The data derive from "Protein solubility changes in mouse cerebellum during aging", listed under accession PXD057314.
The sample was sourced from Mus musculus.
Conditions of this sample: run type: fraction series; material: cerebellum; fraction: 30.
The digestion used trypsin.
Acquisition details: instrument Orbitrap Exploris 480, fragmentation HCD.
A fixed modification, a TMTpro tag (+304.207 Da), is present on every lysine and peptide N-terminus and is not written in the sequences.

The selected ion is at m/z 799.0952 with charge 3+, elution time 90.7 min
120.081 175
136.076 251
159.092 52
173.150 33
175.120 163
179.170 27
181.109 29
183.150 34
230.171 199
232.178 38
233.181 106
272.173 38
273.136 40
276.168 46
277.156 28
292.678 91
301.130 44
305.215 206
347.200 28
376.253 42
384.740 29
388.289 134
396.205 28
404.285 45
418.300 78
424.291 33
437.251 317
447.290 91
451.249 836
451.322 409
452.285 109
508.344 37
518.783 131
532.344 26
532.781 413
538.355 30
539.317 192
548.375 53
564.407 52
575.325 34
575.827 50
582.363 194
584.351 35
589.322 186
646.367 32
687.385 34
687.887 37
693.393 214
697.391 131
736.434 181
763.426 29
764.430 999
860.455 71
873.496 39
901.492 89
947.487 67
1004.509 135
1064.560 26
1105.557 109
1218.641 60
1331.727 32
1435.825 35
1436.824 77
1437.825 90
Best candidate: FSPGAHYLLTGSYDMK (prob. 99%)
Chemical formula: C98[13C]14H169N21[15N]4O30S
Monoisotopic mass: 2394.2539 Da
Intensity explained: 69%
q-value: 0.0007
Protein match: WD repeat-containing protein 47 (Wdr47, Q8CGF6)
Protein positions: 851-866
Species: Mus musculus
Precursor neutral mass: 2394.264 Da
Peak annotations: 451.322 (y1), 582.363 (y2), 697.391 (y3), 860.455 (y4), 947.487 (y5), 1004.509 (y6), 1105.557 (y7), 1218.641 (y8), 1331.727 (y9), 452.285 (b1), 539.317 (b2), 693.393 (b4), 764.430 (b5), 901.492 (b6), 451.249 (b6^2+), 1064.560 (b7), 532.781 (b7^2+), 589.322 (b8^2+), 687.385 (b10-H2O^2+), 424.291 (a1), 736.434 (a5), 873.496 (a6), 273.136 (internal HY-CO), 277.156 (internal YL), 301.130 (internal HY), 120.081 (immonium F), 136.076 (immonium Y), 305.215 (whole tag), 687.887 (b10-H2O^2+ iso1)